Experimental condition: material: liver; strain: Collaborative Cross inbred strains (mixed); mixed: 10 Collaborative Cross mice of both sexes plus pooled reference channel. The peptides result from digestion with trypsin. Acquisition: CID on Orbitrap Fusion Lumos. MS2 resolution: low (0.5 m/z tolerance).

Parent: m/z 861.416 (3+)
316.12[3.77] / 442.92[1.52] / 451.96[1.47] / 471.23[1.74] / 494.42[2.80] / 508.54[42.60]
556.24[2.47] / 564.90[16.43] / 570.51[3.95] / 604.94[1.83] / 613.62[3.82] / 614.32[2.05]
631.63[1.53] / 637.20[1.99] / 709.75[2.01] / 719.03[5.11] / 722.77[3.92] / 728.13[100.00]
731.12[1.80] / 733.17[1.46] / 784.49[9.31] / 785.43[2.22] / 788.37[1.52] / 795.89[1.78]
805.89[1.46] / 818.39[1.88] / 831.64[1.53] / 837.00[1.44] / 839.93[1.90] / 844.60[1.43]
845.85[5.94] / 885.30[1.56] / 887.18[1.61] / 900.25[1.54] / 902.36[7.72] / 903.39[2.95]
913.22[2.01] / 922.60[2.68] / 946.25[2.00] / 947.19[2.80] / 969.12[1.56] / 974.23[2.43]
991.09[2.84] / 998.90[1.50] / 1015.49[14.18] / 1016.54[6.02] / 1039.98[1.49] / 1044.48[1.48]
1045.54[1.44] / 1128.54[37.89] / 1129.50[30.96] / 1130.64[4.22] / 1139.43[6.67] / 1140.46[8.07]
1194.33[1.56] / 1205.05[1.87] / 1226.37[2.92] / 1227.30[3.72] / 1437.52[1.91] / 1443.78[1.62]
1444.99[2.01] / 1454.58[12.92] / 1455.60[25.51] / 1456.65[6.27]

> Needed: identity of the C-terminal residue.
It is arginine (R).

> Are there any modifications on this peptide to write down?
Yes. Modification entry: a TMT 6/10/11-plex tag on the N-terminus.

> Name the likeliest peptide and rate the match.
- (+229.16)-LQTTDNLLPMSPEEFDEMSR (high)

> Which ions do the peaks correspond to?
508.54 b(7)²⁺, 564.90 b(8)²⁺, 728.13 y(12)²⁺, 784.49 y(13)²⁺ or y(6), 902.36 b(6), 903.39 b(6) M+1, 913.22 y(7), 1015.49 b(7), 1016.54 b(7) M+1, 1128.54 b(8), 1129.50 b(8) M+1, 1139.43 y(9), 1226.37 y(10), 1454.58 y(12)

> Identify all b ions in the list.
b6, b7 and b8.

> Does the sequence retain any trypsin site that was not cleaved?
No site was missed.

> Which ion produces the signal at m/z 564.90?
The peak at m/z 564.90 is assigned to b(8)²⁺, which represents the first 8 residues (LQTTDNLL), charge 2+.